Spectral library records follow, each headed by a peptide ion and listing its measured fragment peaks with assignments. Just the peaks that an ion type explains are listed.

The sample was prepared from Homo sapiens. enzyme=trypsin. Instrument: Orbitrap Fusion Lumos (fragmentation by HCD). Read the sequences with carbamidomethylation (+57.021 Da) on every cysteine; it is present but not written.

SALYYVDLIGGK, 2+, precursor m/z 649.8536
	Ion at 129.102, int. 15 y_1-H2O
	Ion at 131.081, int. 19 a_2
	Ion at 136.076, int. 41 immonium Y
	Ion at 143.118, int. 11 internal IG-CO
	Ion at 147.113, int. 12 y_1
	Ion at 159.076, int. 29 b_2
	Ion at 171.113, int. 4 internal IG
	Ion at 204.134, int. 7 y_2
	Ion at 249.160, int. 26 internal LY-CO
	Ion at 261.156, int. 31 y_3
	Ion at 272.160, int. 50 b_3
	Ion at 277.155, int. 13 internal LY
	Ion at 299.139, int. 7 internal YY-CO
	Ion at 327.134, int. 6 internal YY
	Ion at 374.240, int. 17 y_4
	Ion at 378.166, int. 9 internal YVD
	Ion at 407.229, int. 7 a_4
	Ion at 435.224, int. 7 b_4
	Ion at 487.324, int. 14 y_5
	Ion at 491.250, int. 10 internal YVDL
	Ion at 602.351, int. 25 y_6
	Ion at 701.419, int. 45 y_7
	Ion at 864.482, int. 100 y_8
	Ion at 1027.544, int. 71 y_9
	Ion at 1140.626, int. 13 y_10
Conf.: firm, 99%